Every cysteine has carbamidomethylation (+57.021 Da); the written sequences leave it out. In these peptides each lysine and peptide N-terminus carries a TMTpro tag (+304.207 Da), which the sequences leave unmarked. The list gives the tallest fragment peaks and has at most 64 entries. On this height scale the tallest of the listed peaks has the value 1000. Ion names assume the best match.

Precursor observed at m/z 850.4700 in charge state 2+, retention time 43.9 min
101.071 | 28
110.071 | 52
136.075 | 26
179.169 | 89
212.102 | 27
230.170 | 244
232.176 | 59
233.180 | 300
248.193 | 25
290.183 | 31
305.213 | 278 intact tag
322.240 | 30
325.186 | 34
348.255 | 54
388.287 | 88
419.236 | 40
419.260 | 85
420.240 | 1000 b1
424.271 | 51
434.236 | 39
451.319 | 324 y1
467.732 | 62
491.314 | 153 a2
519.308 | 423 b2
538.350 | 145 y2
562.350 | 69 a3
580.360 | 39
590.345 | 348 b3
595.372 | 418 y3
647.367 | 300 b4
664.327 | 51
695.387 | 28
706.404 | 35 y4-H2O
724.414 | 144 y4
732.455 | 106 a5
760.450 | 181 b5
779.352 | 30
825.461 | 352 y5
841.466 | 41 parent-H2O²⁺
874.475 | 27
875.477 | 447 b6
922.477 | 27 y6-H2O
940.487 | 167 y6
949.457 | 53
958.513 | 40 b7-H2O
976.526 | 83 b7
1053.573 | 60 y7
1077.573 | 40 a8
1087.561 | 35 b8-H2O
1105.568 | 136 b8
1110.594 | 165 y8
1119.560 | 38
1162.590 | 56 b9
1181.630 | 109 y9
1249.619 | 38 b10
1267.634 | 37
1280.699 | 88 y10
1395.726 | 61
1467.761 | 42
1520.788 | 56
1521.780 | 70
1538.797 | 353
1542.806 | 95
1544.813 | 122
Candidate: DVAGLDTEGSK (99%)
Modified residues: only the fixed ones | Molecular formula: C60[13C]14H124N14[15N]4O26 | Explained intensity: 70% | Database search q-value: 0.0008 | Taxon: Homo sapiens | Residues whose order the peaks leave open: none

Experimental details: Origin (species): Homo sapiens. Sample conditions: strain: PC3; fraction: 5. Protein cleavage by trypsin. Data were collected with HCD fragmentation on Q Exactive.